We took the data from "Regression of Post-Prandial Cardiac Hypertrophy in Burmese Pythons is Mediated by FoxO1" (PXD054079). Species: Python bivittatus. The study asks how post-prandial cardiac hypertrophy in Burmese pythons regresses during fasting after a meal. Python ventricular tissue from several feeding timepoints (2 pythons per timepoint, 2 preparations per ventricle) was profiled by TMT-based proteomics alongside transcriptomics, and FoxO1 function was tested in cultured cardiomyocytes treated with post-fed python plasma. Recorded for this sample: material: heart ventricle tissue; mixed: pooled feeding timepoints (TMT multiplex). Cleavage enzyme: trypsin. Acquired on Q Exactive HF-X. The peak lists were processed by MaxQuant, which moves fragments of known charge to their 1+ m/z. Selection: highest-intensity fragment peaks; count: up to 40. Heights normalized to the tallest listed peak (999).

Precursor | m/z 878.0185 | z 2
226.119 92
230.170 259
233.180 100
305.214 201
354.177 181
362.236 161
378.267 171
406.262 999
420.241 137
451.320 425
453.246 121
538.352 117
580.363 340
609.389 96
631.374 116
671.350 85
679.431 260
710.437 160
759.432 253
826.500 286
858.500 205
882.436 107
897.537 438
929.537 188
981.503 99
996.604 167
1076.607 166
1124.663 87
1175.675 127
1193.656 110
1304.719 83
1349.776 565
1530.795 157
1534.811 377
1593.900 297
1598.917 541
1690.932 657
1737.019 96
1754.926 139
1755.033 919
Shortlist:
#1 (+304.21)-TPQQVAFVEK(+304.21) (99%)
Cleavages seen: 8 of 9 | From protein: Exocyst complex component 2 (EXOC2, A0A9F2NHC5) | Position in protein: 445-454 | Taxon: Python bivittatus | Neutral mass: 1754.022 Da | Order not fixed by the main ion series: P2-Q3
Identified fragments:
226.119  int. PQ
305.214  cleaved tag
354.177  int. PQQ
378.267  a1
406.262  b1
451.320  y1
453.246  int. PQQV
580.363  y2
631.374  b3
671.350  int. PQQVAF
679.431  y3
759.432  b4
826.500  y4
858.500  b5
897.537  y5
929.537  b6
996.604  y6
1076.607  b7
1124.663  y7
1175.675  b8
1304.719  b9
1349.776  y9
1755.033  precursor